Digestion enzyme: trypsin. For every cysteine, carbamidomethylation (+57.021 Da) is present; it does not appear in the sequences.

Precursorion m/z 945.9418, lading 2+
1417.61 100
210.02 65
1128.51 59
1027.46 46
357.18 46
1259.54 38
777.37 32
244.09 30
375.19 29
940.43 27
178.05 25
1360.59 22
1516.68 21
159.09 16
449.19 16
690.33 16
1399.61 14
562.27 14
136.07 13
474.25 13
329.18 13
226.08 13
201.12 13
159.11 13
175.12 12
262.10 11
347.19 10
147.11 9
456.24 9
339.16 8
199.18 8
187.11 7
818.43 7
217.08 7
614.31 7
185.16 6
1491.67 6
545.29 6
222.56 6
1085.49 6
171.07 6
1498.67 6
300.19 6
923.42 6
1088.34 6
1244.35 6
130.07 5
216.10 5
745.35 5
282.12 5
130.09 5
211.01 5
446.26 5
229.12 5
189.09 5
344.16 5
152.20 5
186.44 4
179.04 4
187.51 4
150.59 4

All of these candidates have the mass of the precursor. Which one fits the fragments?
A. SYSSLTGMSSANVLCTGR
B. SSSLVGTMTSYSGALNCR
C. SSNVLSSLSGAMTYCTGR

Answer: B
Matched b and y ions per candidate: 2 for A, 15 for B and 1 for C.

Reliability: very high
Identified fragments: 136.07 [imm Y]; 171.07 [int(TS-H2O)]; 175.12 [y1]; 189.09 [int(TS)]; 201.12 [int(SL)]; 216.10 [int(SGA)]; 244.09 [b3-H2O]; 262.10 [b3]; 300.19 [int(SLV)]; 329.18 [int(SGAL)]; 347.19 [a4]; 357.18 [b4-H2O]; 375.19 [b4]; 446.26 [a5]; 449.19 [y3]; 456.24 [b5-H2O]; 474.25 [b5]; 562.27 [y4]; 614.31 [b7-H2O]; 690.33 [y6]; 745.35 [b8-H2O]; 777.37 [y7]; 940.43 [y8]; 1027.46 [y9]; 1128.51 [y10]; 1259.54 [y11]; 1360.59 [y12]; 1399.61 [y13-H2O]; 1417.61 [y13]; 1498.67 [y14-H2O]; 1516.68 [y14]